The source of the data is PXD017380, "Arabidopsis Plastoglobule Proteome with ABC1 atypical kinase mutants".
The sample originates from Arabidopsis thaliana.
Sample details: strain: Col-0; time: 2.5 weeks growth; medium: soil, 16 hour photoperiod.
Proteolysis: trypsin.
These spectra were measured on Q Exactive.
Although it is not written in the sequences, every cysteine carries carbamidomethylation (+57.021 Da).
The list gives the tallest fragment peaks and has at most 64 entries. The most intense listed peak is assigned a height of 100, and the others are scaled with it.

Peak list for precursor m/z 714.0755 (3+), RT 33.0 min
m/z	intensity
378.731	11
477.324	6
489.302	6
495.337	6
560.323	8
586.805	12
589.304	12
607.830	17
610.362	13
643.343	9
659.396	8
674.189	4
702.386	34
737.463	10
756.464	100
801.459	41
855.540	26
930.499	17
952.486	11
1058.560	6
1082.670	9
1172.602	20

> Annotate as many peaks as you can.
489.302  y4
756.464  y7
378.731  y7++
855.540  y8
1082.670  y10
589.304  b5
702.386  b6
801.459  b7
930.499  b8
1058.560  b9
1172.602  b10
586.805  b10++
643.343  b11++
737.463  b7-CH4SO
610.362  int PGIKVD

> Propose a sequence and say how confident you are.
KM[Oxidation]VDVLVEQNIVPGIKVDK (0.99)

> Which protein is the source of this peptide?
Fructose-bisphosphate aldolase 1, chloroplastic (FBA1, Q9SJU4), residues 132 to 150 (not unique: other genes encoding it, 3).

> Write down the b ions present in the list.
b5, b6, b7, b8, b9, b10 and b11.

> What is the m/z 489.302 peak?
At m/z 489.302 the ion is y4, which denotes the last 4 residues (KVDK), charge 1+.

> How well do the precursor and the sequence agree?
We calculate m/z 714.0731, so the error is +3.4 ppm.